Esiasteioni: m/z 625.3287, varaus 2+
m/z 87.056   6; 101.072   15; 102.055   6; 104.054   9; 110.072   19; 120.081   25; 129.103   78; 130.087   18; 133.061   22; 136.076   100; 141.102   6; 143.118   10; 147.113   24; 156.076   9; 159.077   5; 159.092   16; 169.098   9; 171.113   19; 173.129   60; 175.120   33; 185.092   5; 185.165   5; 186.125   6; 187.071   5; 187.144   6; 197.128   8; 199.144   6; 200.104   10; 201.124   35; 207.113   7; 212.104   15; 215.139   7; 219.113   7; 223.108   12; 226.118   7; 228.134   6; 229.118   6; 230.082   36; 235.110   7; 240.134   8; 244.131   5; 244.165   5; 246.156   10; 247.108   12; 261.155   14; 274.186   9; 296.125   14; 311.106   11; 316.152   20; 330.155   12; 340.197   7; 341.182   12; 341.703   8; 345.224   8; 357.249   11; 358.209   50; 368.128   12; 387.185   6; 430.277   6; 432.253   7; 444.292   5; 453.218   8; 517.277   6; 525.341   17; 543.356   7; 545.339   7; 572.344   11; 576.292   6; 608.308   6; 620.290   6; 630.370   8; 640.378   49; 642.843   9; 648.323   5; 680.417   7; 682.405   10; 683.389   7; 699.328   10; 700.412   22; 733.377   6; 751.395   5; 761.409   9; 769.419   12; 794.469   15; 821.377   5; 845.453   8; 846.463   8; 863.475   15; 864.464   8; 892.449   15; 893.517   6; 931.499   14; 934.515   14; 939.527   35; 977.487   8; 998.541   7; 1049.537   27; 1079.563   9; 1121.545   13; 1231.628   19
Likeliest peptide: KGMSLIMMPNK (prob. 99%)
PTMs: none
Formula: C53H96N14O14S3
Monoisotopic mass: 1248.6393 Da
Error: +2.9 ppm
Explained intensity: 22%
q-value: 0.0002
Source protein: Elongation factor 1-alpha (SMACR_03426, A0A8S8ZCE2)
Protein positions: 557-567
Organism: Sordaria macrospora
Stretches of unproven order: M3-S4
What each peak is: [(147.113, "y1 +K"), (261.155, "y2 +N"), (358.209, "y3 +P"), (620.290, "y5 +MM"), (733.377, "y6 +I"), (846.463, "y7 +L"), (1121.545, "y10 +GMS"), (186.125, "b2 +KG"), (517.277, "b5 +MSL"), (630.370, "b6 +I"), (761.409, "b7 +M"), (892.449, "b8 +M"), (129.103, "y1-18"), (130.087, "y1-17"), (244.131, "y2-17"), (340.197, "y3-18"), (341.182, "y3-17"), (169.098, "b2-17"), (87.056, "imm. N"), (104.054, "imm. M")]

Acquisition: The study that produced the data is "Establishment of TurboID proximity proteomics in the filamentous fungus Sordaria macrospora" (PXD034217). Sample source (organism): Sordaria macrospora. The protein sample was treated with trypsin for digestion. Spectrometer: Q Exactive HF. The peak lists were processed by MaxQuant, which moves fragments of known charge to their 1+ m/z.